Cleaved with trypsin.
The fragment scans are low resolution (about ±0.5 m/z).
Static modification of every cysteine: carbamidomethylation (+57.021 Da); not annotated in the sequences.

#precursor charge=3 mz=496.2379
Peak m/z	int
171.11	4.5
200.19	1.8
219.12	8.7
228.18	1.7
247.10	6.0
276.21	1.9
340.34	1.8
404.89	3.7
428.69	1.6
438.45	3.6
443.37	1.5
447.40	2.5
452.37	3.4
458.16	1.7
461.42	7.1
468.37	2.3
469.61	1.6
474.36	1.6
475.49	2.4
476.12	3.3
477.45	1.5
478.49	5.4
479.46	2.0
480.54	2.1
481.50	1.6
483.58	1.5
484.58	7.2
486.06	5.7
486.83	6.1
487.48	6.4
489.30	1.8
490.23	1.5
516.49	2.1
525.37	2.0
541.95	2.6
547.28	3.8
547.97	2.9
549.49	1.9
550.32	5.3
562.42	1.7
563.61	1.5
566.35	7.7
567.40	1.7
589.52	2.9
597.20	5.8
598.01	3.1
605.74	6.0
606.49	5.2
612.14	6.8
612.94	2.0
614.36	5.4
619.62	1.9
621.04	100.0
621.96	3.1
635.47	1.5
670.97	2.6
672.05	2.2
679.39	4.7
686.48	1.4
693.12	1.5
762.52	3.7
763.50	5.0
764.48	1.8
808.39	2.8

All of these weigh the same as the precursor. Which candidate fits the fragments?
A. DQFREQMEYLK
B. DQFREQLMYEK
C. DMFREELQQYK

(C)
The matched b and y ions number 7 for A, 6 for B and 16 for C.

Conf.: confident
Peaks accounted for:
* 219.12 = a(2)
* 247.10 = b(2)
* 550.32 = b(4)
* 566.35 = y(4)
* 567.40 = y(4) M+1
* 589.52 = b(9)^2
* 621.04 = y(9)^2
* 670.97 = b(10)^2